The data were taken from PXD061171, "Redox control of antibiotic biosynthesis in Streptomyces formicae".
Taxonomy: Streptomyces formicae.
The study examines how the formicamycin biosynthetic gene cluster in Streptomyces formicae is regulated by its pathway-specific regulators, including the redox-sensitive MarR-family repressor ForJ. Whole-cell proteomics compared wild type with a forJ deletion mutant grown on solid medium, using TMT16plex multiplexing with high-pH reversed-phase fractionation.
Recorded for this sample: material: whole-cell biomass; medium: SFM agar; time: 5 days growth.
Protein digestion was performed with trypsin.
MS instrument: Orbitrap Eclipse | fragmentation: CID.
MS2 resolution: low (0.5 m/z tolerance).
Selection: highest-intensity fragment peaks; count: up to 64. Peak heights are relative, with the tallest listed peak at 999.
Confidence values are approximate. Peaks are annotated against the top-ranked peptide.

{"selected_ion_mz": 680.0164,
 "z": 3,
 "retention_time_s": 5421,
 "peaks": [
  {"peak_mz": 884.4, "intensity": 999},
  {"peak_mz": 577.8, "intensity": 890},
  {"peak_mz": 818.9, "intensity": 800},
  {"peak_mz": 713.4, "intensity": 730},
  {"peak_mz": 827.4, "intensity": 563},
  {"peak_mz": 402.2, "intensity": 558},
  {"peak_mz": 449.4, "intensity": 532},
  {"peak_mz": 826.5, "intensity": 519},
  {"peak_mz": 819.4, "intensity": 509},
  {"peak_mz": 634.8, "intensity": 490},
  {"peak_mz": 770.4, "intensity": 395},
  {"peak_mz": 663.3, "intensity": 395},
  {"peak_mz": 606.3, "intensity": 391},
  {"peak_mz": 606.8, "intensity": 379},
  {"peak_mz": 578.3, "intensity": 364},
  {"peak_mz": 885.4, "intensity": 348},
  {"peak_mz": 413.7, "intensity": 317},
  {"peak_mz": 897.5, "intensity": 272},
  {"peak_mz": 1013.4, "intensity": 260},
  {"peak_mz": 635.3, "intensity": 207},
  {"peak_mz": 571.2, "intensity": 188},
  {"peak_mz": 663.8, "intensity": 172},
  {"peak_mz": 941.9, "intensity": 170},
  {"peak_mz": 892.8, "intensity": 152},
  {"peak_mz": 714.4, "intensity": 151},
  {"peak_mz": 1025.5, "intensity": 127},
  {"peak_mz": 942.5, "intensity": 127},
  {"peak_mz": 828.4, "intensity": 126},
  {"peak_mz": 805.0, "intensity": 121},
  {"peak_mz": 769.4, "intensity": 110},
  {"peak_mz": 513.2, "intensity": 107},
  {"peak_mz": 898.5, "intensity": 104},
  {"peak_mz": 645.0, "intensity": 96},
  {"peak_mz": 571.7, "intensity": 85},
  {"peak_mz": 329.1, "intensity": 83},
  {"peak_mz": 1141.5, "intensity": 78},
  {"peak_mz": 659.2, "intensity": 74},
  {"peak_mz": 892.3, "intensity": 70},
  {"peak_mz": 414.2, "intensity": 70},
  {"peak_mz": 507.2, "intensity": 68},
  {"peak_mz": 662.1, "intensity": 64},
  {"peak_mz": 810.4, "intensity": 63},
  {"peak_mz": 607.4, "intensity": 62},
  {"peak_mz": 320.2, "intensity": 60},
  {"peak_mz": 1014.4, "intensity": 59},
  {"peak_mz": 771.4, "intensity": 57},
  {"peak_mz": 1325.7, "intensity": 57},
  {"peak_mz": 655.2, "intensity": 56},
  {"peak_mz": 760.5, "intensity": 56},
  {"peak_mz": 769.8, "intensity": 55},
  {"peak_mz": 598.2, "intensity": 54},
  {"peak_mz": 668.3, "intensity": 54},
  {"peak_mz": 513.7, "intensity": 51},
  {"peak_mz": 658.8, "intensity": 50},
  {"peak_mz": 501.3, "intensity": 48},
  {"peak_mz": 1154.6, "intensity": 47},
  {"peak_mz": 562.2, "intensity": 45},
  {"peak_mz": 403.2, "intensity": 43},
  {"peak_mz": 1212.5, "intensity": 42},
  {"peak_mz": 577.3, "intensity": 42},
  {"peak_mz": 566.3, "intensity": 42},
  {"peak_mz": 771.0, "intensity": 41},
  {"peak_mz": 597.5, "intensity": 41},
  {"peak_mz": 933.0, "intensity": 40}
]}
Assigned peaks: y6 at 713.4 | y10 at 1154.6 | y10^2 at 577.8 | b4 at 827.4 | b5 +G at 884.4 | b9 at 1325.7 | b9^2 at 663.3 | b12-18^2 at 819.4 | y11^2 or b8^2 at 606.3 | y6 13C at 714.4 | b5 13C at 885.4
Matches:
1. [TMTpro]-FLFDGGRLDSDQAHR - 0.90
Molecular formula: C83[13C]7H137N25[15N]2O27 | Intensity explained: 38% | From protein: Putative ATP/GTP-binding protein (KY5_0870c, A0A291Q2Z8) | Species: Streptomyces formicae | Order taken from the database: F1-D4, G6-D9, S10-R15